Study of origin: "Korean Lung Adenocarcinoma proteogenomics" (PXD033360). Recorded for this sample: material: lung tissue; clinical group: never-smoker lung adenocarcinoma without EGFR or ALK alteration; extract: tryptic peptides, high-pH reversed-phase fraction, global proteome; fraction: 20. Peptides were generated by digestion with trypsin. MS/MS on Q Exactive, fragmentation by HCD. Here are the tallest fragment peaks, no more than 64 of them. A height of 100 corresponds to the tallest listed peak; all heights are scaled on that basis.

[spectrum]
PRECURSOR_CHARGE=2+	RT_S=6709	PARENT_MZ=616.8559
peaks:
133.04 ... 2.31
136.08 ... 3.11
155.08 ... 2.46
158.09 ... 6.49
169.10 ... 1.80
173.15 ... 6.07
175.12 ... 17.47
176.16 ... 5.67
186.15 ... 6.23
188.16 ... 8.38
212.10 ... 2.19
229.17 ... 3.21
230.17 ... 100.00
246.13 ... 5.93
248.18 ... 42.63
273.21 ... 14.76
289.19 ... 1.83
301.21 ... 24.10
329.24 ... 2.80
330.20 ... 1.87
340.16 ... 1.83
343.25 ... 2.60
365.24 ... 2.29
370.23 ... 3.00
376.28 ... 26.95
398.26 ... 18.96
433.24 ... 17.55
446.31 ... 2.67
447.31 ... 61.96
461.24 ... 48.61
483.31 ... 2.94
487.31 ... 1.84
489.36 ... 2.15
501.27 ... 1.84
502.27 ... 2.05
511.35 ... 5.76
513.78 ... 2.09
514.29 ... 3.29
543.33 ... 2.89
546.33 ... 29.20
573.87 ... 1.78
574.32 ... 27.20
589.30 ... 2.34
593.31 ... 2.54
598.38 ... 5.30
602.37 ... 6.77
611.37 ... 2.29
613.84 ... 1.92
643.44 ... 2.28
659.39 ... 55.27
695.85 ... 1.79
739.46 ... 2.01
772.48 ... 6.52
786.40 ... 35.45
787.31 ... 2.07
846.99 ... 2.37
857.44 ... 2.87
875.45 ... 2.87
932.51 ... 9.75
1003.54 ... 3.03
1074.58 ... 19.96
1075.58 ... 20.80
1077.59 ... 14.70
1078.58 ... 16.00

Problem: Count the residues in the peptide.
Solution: Number of residues: 7.

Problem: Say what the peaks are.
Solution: y1 +K(+229.16) at 376.28 | y2 +A at 447.31 | y4 +PD at 659.39 | y4++ at 330.20 | y5 +L at 772.48 | y6 +C(+57.02) at 932.51 | b1 +(+229.16)-A at 301.21 | b2 +C(+57.02) at 461.24 | b3 +L at 574.32 | b5 +PD at 786.40 | b6 +A at 857.44 | a1 at 273.21 | a2 at 433.24 | a3 at 546.33 | imm. C(cam) at 133.04 | whole tag at 230.17

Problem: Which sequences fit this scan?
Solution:
1) (+229.16)-AC(+57.02)LPDAK(+229.16)	strong

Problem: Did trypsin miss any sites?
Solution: None.

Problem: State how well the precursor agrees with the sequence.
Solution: The theoretical value, m/z 616.8573, yields a relative error of -2.3 ppm.